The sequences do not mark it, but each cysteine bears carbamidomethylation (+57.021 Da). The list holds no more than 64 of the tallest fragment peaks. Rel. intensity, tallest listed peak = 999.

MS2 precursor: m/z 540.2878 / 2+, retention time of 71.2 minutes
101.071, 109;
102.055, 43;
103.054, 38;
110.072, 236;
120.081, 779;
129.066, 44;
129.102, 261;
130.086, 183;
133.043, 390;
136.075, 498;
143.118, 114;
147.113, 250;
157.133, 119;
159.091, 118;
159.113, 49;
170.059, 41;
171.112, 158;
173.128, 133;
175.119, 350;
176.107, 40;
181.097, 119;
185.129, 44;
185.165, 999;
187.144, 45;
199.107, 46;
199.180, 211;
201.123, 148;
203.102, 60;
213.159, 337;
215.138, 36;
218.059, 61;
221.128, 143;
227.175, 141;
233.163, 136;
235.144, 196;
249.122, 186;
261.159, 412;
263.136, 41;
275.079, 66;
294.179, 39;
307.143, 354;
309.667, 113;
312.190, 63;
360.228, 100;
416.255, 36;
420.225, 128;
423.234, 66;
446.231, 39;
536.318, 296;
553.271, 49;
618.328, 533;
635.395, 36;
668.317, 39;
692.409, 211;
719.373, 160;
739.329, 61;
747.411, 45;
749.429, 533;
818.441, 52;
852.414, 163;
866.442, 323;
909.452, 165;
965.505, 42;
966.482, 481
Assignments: imm F at 120.081; y7 at 749.429; y9 at 966.482; imm C(cam) at 133.043; y1 at 175.119; y4 at 536.318; y6 at 692.409; y8 at 909.452; b2 at 171.112; a2 at 143.118; y3 at 423.234; int(GCG) at 275.079; y8-H2O++ at 446.231
Sequence: LGCGGVLTFR
Reliability: 0.99
Other candidates: none in contention
Formula: C47H78N14O13S; Monoisotopic mass: 1078.5593 Da; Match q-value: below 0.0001; Source protein: Protein mono-ADP-ribosyltransferase PARP10 (PARP10, Q53GL7); Observed mass: 1078.561 Da; Order taken from the database: G5-V6, T8-F9

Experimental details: Source species: Homo sapiens. Frozen tumor tissue digested with trypsin; label-free nanoLC-MS/MS on Ultimate 3000 RSLC with EASY-Spray C18 50 cm column coupled to Q Exactive Plus, data-dependent top-15 HCD acquisition. Conditions of this sample: material: tumor tissue; clinical group: adamantinomatous craniopharyngioma. Digest: trypsin. Peptides were fragmented with HCD and the spectra were recorded on Q Exactive Plus.